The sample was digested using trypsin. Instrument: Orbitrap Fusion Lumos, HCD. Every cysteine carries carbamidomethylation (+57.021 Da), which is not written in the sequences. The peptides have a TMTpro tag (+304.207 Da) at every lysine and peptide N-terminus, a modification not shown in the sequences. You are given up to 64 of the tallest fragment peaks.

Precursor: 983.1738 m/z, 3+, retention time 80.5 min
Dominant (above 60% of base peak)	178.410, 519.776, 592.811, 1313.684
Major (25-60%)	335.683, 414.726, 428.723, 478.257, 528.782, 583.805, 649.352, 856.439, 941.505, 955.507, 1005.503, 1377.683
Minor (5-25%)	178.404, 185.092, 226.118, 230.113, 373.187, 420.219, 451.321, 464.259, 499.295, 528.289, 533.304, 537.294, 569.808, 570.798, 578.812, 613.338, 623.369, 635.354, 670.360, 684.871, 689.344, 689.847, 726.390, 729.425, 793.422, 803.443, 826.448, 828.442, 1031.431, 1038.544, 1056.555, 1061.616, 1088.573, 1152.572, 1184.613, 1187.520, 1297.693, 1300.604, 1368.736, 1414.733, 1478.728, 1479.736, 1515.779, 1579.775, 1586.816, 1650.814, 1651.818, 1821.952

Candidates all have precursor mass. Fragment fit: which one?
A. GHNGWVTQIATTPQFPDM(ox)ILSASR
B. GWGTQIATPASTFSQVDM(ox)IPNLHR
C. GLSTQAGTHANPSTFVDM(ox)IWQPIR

It's A: GHNGWVTQIATTPQFPDM(ox)ILSASR.

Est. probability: 99%
Peak assignments:
* 420.219 = y4
* 533.304 = y5
* 793.422 = y7
* 1005.503 = y9
* 1152.572 = y10
* 1377.683 = y12
* 689.344 = y12^2+
* 1478.728 = y13
* 1579.775 = y14
* 1650.814 = y15
* 499.295 = b2
* 613.338 = b3
* 670.360 = b4
* 335.683 = b4^2+
* 856.439 = b5
* 428.723 = b5^2+
* 955.507 = b6
* 478.257 = b6^2+
* 1056.555 = b7
* 528.782 = b7^2+
* 1184.613 = b8
* 592.811 = b8^2+
* 1297.693 = b9
* 649.352 = b9^2+
* 1368.736 = b10
* 684.871 = b10^2+
* 729.425 = y7-64
* 941.505 = y9-64
* 1088.573 = y10-64
* 1313.684 = y12-64
* 1414.733 = y13-64
* 1515.779 = y14-64
* 1586.816 = y15-64
* 1038.544 = b7-18
* 519.776 = b7-18^2+
* 583.805 = b8-18^2+
* 726.390 = b11-18^2+
* 828.442 = a5
* 226.118 = internal PQ
* 230.113 = internal TQ
* 373.187 = internal PQF
* 689.847 = y12^2+ isotope
* 1479.736 = y13 isotope
* 1651.818 = y15 isotope